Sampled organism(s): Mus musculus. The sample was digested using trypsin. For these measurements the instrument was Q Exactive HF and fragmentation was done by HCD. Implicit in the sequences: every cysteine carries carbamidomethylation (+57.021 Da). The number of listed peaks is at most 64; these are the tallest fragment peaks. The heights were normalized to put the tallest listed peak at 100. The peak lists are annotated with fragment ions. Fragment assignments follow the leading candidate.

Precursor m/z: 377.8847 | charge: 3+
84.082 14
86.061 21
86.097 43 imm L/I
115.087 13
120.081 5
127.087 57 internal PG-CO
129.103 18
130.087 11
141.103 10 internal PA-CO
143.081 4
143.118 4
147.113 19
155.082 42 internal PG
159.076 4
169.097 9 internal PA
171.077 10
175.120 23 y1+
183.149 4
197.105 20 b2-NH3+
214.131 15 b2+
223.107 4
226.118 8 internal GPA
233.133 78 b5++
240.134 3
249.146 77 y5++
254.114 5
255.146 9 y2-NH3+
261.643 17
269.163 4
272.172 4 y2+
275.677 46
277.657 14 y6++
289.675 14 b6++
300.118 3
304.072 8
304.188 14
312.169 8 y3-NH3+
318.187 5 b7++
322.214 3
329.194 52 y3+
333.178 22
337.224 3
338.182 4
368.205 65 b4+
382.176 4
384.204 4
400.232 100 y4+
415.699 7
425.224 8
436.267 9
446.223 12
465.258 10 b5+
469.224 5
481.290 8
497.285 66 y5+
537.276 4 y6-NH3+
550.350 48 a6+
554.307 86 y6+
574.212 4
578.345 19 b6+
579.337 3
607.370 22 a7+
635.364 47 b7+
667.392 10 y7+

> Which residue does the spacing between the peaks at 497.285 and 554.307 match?
The separation is 57.022, consistent with glycine (G) at residue mass 57.021.

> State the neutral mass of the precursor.
1130.632 Da, calculated as (m/z − 1.00728) × 3.

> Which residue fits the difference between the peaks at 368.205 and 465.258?
The distance between the peaks is 97.053, which fits the residue mass of proline (P), 97.053.

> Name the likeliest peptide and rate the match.
GRPGPIGPAGPR
Reliability: confident

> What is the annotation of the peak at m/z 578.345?
It is b6+ at m/z 578.345: the first 6 residues (GRPGPI), charge 1+.